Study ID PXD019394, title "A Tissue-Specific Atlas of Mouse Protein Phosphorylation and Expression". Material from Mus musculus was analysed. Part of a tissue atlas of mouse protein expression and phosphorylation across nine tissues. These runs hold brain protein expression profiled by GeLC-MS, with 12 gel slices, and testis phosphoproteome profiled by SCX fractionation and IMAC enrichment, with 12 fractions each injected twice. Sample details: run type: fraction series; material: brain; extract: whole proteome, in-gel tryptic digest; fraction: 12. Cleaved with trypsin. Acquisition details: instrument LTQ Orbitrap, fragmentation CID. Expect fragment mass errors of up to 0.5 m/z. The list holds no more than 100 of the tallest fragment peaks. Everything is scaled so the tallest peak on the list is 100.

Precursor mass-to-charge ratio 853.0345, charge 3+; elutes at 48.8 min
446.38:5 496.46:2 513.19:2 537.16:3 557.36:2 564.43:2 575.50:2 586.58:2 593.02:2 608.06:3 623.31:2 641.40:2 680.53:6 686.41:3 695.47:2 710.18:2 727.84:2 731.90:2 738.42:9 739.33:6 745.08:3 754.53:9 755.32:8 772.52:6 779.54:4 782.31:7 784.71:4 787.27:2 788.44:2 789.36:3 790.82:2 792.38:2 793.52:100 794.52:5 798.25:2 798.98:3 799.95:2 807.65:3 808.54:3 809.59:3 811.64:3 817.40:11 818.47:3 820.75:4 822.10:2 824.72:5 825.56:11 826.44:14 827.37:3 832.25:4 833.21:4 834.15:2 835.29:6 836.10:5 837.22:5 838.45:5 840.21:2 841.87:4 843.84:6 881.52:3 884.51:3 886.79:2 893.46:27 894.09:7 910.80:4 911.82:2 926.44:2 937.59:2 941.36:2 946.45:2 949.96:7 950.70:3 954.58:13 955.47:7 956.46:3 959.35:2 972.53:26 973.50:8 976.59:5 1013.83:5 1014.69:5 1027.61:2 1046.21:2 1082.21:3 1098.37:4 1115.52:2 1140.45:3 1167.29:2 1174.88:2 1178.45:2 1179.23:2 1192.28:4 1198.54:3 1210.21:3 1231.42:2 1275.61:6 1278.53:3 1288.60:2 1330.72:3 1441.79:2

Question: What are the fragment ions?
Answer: y(4)+ at 446.38, y(5)+ at 575.50, y(6)+ at 738.42, b(7)-H2O+ at 754.53, b(7)+ at 772.52, y(13)++ at 793.52, b(8)-H2O+ at 825.56, b(8)-NH3+ at 826.44, b(8)-NH3+ isotope at 827.37, y(15)++ at 893.46, b(9)-H2O+ at 954.58, b(9)+ at 972.53, b(9)+ isotope at 973.50, b(11)+ at 1198.54, y(10)+ at 1288.60

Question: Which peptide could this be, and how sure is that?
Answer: EGENTQIAEPEAC(+57.02)DQM(+15.99)YESLAR (99%)